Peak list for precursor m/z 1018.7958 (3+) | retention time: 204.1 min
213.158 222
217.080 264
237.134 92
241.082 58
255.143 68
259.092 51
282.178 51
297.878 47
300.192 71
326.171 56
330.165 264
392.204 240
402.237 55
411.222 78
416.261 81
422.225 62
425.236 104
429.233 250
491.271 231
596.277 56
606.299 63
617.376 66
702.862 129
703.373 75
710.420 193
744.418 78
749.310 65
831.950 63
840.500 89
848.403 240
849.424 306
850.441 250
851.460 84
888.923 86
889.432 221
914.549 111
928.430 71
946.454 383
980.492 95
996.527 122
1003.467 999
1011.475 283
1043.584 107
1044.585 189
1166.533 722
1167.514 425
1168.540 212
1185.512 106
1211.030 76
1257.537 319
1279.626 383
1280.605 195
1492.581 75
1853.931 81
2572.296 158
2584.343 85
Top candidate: LVSELSGGTGGDEEEEWLYGGPWDVHVH
Reliability: very likely
Could also be: nothing close
Modified residues: none; Elemental formula: C136H192N34O47; Calculated mass: 3053.3679 Da; Explained intensity: 50%; Bond coverage: 12 of 27; From protein: Pre-mRNA 3'-end-processing factor FIP1 (FIP1L1, Q6UN15); Location: 9-36; Taxon: Homo sapiens; Observed mass: 3053.366 Da; Residues the ladder does not order: L1-V2, L5-W17, P22-W23, V27-H28
Marked peaks: 255.143 = y2; 392.204 = y3; 491.271 = y4; 606.299 = y5; 889.432 = y7; 946.454 = y8; 1003.467 = y9; 1166.533 = y10; 1279.626 = y11; 213.158 = b2; 300.192 = b3; 429.233 = b4; 237.134 = y2-H2O; 928.430 = y8-H2O; 282.178 = b3-H2O; 411.222 = b4-H2O; 217.080 = internal SE; 241.082 = internal EE-H2O; 259.092 = internal EE; 330.165 = internal SEL

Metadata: Taxonomy: Homo sapiens. Experimental condition: strain: K562; treatment: none (nuclear proteome); extract: nuclear extract, FASP digest; method: label-free, UPS2 spike-in. Fragmentation by HCD.